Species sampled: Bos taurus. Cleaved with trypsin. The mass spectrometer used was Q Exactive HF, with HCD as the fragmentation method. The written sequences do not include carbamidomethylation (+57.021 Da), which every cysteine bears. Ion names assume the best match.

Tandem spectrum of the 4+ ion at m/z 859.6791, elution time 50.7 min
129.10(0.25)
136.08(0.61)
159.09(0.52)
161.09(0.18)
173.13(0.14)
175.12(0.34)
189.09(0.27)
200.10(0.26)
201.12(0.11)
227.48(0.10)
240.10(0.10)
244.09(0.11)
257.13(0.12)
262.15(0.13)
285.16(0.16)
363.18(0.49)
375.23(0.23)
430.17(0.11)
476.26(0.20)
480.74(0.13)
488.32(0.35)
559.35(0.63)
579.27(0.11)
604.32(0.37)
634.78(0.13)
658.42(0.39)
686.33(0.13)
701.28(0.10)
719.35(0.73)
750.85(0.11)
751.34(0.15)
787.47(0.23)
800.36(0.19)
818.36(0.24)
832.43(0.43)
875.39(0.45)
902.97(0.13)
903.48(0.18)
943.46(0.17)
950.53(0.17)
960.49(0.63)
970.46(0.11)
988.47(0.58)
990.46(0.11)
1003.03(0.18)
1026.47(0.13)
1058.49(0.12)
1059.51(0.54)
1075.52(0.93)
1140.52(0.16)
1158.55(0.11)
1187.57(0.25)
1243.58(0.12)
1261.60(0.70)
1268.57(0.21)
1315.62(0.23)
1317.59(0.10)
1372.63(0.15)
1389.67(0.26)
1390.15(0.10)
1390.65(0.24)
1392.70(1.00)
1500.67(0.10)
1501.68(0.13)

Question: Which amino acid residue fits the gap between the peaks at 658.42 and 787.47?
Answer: The gap comes to 129.05. The residue that fits is glutamate (E), residue mass 129.04.

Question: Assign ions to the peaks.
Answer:
| m/z | ion |
|---|---|
| 175.12 | y1 +R |
| 262.15 | y2 +S |
| 375.23 | y3 +I |
| 488.32 | y4 +L |
| 559.35 | y5 +A |
| 658.42 | y6 +V |
| 787.47 | y7 +E |
| 950.53 | y8 +Y |
| 1392.70 | y12 |
| 902.97 | y16(2+) |
| 1003.03 | y18(2+) +SI |
| 189.09 | b2 +TS |
| 1026.47 | b9 |
| 1140.52 | b10 +N |
| 1268.57 | b11 +Q |
| 1243.58 | b22(2+) |
| 1500.67 | b13-H2O |
| 161.09 | a2 |
| 285.16 | internal-IGN |
| 136.08 | imm. Y |
| 903.48 | y16(2+) iso1 |
| 1501.68 | b13-H2O iso1 |

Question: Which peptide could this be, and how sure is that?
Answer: TSIDLTHEENQYSIGNLKPDTEYEVALISR
Certainty: near certain
Another precursor seems to contribute: YTEHSTVGLAQQWDQLDQLGMR/3 at m/z 859.41, with y3 363.18, y4 476.26, y5 604.32, y6 719.35, b7 818.36, y7 832.43, b8 875.39, y8 960.49, b9 988.47, b10 1059.51, y9 1075.52, b11 1187.57, y10 1261.60, b12 1315.62